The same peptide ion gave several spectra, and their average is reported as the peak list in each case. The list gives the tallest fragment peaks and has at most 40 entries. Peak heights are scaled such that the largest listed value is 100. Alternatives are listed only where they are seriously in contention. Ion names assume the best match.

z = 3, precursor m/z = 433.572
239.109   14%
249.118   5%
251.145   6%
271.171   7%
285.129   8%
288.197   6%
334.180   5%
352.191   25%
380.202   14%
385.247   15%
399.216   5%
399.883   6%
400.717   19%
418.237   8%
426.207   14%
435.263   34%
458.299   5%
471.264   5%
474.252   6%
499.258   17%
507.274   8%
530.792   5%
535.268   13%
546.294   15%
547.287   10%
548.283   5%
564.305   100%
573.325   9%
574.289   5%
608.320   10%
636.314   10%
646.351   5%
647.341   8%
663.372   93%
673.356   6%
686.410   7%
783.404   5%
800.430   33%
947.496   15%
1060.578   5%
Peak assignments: 288.197 [y2+], 435.263 [y3+], 564.305 [y4+], 663.372 [y5+], 800.430 [y6+], 400.717 [y6++], 947.496 [y7+], 474.252 [y7++], 1060.578 [y8+], 530.792 [y8++], 399.883 [y9+++], 239.109 [b2+], 352.191 [b3+], 499.258 [b4+], 636.314 [b5+], 271.171 [y2-NH3+], 418.237 [y3-NH3+], 546.294 [y4-H2O+], 547.287 [y4-NH3+], 646.351 [y5-NH3+], 783.404 [y6-NH3+], 334.180 [b3-H2O+], 471.264 [a4+], 608.320 [a5+], 251.145 [internal-HL], 285.129 [internal-FH], 535.268 [internal-HLFH], 548.283 [y4-NH3+ 13C]
Candidate sequences:
1. THLFHVEFLR	99%
Backbone bonds with an ion: 8 of 9
Residues whose order the peaks leave open: L9-R10

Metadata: The sample was prepared from Zea mays. Spectra were acquired by CID fragmentation.